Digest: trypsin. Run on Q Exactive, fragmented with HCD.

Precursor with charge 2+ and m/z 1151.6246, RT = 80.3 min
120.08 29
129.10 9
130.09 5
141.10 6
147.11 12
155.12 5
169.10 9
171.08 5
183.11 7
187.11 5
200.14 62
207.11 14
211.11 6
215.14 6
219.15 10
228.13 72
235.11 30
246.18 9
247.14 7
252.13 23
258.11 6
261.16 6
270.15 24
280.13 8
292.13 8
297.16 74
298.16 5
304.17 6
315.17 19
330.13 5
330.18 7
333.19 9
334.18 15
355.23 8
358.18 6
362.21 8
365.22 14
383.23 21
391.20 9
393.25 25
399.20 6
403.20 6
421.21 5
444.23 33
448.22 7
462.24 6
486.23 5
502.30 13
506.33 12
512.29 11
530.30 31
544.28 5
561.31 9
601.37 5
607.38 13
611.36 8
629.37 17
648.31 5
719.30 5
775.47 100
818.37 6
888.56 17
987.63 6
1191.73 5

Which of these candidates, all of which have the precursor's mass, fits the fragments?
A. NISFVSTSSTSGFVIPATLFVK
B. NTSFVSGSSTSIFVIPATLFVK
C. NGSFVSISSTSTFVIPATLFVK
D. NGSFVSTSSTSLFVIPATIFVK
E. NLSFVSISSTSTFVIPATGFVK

A
Matched fragment ions of the b and y series: 12 for A, 8 for B, 8 for C, 8 for D and 6 for E.

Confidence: secure, 99%
What each peak is: 120.08 Imm-F, 129.10 y1-H2O, 130.09 y1-NH3, 141.10 int. PA-CO, 147.11 y1, 169.10 int. PA, 187.11 int. VS, 200.14 a2, 207.11 int. SF-CO, 211.11 b2-NH3, 215.14 int. TL, 219.15 int. FV-CO, 228.13 b2, 235.11 int. SF, 246.18 y2, 247.14 int. FV, 252.13 int. PAT-H2O, 261.16 int. LF, 270.15 int. PAT, 292.13 int. SGF, 297.16 b3-H2O, 304.17 int. GFV, 315.17 b3, 334.18 int. SFV, 362.21 int. TLF, 383.23 int. IPAT, 391.20 int. SGFV, 393.25 y3, 421.21 int. SFVS, 444.23 b4-H2O, 506.33 y4, 530.30 int. PATLF, 544.28 b5-NH3, 561.31 b5, 607.38 y5, 629.37 int. PATLFV, 775.47 y7, 888.56 y8, 987.63 y9, 1191.73 y11